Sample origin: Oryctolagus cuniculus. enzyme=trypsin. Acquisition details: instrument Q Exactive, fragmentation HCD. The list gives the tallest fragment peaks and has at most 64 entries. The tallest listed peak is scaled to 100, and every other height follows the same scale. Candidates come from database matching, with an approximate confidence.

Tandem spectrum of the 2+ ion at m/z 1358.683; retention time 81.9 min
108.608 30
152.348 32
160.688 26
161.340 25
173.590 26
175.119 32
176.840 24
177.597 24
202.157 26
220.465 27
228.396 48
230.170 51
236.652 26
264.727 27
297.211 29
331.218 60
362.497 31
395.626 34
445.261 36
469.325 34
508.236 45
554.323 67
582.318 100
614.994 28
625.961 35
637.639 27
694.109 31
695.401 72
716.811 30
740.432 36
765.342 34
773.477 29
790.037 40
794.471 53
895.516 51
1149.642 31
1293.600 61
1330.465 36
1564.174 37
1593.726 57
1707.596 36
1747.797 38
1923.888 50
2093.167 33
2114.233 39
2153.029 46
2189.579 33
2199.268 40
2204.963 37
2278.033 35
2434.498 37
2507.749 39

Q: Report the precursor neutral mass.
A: The m/z less the proton mass (1.00728), all multiplied by 2, is 2715.351 Da.

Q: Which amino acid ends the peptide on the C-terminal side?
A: Arginine (R).

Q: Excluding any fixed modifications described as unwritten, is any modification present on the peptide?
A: Yes, the peptide has a TMT 6/10/11-plex tag on the N-terminus and methylthio (MMTS) blocking on C21.

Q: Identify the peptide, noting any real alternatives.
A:
1) (tmt)-TNHLVTVEGGWPQFGVGAEIC(mmts)AR: confident

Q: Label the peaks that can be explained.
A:
| m/z | ion |
|---|---|
| 175.119 | y1 +R |
| 508.236 | y4 +IC(mmts)A |
| 765.342 | y7 +GAE |
| 1293.600 | y12 |
| 1593.726 | y15 +GGW |
| 331.218 | b1 +(tmt)-T |
| 445.261 | b2 +N |
| 582.318 | b3 +H |
| 695.401 | b4 +L |
| 794.471 | b5 +V |
| 895.516 | b6 +T |
| 554.323 | a3 |
| 230.170 | tag ion |

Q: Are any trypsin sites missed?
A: Missed sites: 0.

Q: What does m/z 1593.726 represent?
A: The ion observed at m/z 1593.726 is y15. It represents the last 15 residues (GGWPQFGVGAEICAR), charge 1+.